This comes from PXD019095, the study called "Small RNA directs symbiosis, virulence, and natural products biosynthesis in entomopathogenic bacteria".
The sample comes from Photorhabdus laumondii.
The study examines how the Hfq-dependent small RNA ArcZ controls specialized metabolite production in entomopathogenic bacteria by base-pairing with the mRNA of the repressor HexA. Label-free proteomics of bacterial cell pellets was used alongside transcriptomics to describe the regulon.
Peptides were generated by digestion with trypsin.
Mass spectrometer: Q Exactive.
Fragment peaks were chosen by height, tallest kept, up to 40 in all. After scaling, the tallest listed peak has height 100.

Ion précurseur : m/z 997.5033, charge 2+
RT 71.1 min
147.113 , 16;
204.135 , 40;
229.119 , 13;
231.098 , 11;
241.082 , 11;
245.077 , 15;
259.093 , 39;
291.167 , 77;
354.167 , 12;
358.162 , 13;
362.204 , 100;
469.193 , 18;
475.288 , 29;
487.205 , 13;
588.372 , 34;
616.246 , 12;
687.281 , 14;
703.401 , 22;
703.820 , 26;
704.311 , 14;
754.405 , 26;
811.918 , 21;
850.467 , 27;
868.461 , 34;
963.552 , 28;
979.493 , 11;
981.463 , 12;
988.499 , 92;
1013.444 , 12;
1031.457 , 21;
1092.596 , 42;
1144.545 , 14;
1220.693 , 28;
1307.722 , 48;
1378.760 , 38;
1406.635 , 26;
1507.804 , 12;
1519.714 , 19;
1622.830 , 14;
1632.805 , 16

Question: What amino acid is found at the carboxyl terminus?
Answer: Lysine [K].

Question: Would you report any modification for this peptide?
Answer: No.

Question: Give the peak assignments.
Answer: [(147.113, "y1"), (204.135, "y2"), (229.119, "int. LD"), (231.098, "a2"), (241.082, "b2-H2O"), (245.077, "int. DE"), (259.093, "b2"), (291.167, "y3"), (354.167, "b3-H2O"), (358.162, "int. ELD"), (362.204, "y4"), (469.193, "b4-H2O"), (475.288, "y5"), (487.205, "b4"), (588.372, "y6"), (616.246, "b5"), (687.281, "b6"), (703.401, "y7"), (703.820, "b12^2"), (704.311, "b12^2 iso1"), (754.405, "y14^2"), (811.918, "y15^2"), (850.467, "y8"), (868.461, "y16^2"), (963.552, "y9"), (988.499, "precursor-H2O^2"), (1013.444, "b9-H2O"), (1031.457, "b9"), (1092.596, "y10"), (1144.545, "b10"), (1220.693, "y11"), (1307.722, "y12"), (1378.760, "y13"), (1406.635, "b12"), (1507.804, "y14"), (1519.714, "b13"), (1622.830, "y15"), (1632.805, "b14")]

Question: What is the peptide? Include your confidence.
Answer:
  EELDEASKELFDLIASGK	99%

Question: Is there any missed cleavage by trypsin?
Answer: Missed after K8; count 1.

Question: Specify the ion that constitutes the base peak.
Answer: The peak at m/z 362.204 is assigned to y4, which represents the last 4 residues (ASGK), charge 1+.

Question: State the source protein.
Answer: NADPH:quinone reductase (GPY51_22880, A0A6L9JQG5), residues 274 to 291.